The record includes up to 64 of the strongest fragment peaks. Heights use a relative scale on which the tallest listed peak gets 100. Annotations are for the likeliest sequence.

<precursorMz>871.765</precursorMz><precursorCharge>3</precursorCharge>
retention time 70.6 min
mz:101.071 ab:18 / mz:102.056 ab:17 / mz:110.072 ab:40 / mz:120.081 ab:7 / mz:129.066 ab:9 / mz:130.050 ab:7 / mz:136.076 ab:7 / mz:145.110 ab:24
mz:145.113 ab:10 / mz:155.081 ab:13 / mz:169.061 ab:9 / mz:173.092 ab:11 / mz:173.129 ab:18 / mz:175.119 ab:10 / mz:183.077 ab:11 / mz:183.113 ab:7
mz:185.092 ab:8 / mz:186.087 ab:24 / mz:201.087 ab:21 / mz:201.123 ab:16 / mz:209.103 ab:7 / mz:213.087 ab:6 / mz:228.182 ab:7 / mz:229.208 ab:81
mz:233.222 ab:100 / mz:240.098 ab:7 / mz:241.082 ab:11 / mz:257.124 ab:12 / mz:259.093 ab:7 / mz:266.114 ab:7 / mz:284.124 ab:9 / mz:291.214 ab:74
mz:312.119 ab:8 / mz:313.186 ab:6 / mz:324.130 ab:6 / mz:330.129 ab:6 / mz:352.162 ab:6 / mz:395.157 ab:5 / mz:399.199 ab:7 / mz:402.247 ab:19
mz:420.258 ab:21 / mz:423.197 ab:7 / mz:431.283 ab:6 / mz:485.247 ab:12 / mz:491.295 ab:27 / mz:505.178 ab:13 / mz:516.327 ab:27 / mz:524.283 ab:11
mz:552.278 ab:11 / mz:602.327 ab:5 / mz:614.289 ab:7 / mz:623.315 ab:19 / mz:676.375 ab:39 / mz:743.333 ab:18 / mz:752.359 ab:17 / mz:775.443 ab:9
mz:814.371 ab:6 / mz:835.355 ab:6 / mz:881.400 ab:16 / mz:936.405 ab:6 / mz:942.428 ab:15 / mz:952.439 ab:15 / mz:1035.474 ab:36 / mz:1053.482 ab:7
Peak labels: {"y1 +K(+144.10)": 291.214, "y2 +E": 420.258, "y3 +A": 491.295, "y5 +GQ": 676.375, "y6 +V": 775.443, "b2 +VT": 201.123, "b5 +VDH": 552.278, "b6 +A": 623.315, "b7 +E": 752.359, "b8 +E": 881.400, "b9 +A": 952.439, "b10 +T": 1053.482, "y2-H2O": 402.247, "y4-NH3": 602.327, "b2-H2O": 183.113, "b10-H2O": 1035.474, "a2": 173.129, "a5": 524.283, "internal-GQA": 257.124, "internal-AEE-H2O": 312.119, "internal-DHA": 324.130, "internal-AEE": 330.129, "internal-VDH": 352.162, "internal-VDHA": 423.197, "imm. Q": 101.071, "imm. E": 102.056, "imm. H": 110.072, "tag ion": 145.110}
Top hit: VTVDHAEEATVGQAEEATVGQAEK(+144.10)
Probability: 99%
Molecular formula: C106[13C]3H177N30[15N]O43 | Bond coverage: 12 of 23 | Source protein: A-kinase anchor protein 5 (Akap5, D3YVF0) | Species: Mus musculus | Neutral mass: 2612.273 Da | Residues the ladder does not order: V1-T2, V3-H5, V11-T18, G20-Q21

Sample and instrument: Source species: Mus musculus. Sample conditions: strain: 129S1 background; material: striatal synaptosomes; itraq channels: wild type and Igf2 enhancer knockout striatum pools. Peptides were produced with trypsin as the protease. MS instrument: Q Exactive.